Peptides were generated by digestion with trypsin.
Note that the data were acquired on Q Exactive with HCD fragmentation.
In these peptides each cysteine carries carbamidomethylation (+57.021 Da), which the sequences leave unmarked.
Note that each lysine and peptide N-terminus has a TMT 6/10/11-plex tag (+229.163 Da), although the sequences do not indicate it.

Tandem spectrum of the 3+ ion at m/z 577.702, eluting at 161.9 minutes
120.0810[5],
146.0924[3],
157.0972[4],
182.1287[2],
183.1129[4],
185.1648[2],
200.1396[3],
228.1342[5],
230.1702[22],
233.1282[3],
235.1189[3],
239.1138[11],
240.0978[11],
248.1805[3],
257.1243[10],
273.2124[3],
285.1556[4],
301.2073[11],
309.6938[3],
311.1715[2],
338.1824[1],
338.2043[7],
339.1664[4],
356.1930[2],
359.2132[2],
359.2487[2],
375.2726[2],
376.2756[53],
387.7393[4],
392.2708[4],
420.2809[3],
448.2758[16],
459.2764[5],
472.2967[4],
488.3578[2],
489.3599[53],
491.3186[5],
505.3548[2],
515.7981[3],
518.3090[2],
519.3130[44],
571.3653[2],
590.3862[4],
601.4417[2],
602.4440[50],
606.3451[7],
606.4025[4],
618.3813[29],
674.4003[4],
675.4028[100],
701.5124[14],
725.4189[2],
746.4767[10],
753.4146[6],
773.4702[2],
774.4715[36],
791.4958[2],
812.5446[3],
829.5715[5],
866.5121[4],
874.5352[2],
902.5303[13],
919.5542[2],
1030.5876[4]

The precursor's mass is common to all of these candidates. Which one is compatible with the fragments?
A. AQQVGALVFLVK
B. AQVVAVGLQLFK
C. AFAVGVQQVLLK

C.

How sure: 99%
Marked peaks: 675.4028 = b5, 376.2756 = y1, 489.3599 = y2, 602.4440 = y3, 519.3130 = b3, 774.4715 = b6, 618.3813 = b4, 230.1702 = intact tag, 448.2758 = b2, 701.5124 = y4, 902.5303 = b7, 301.2073 = b1, 746.4767 = a6, 257.1243 = internal-QQ, 491.3186 = a3, 829.5715 = y5, 228.1342 = internal-VQ, 120.0810 = imm(F), 1030.5876 = b8, 590.3862 = a4, 157.0972 = internal-VG, 285.1556 = internal-GVQ, 200.1396 = internal-VQ-CO, 812.5446 = y5-NH3, 420.2809 = a2, 273.2124 = a1, 874.5352 = a7, 359.2487 = y1-NH3, 356.1930 = internal-VQQ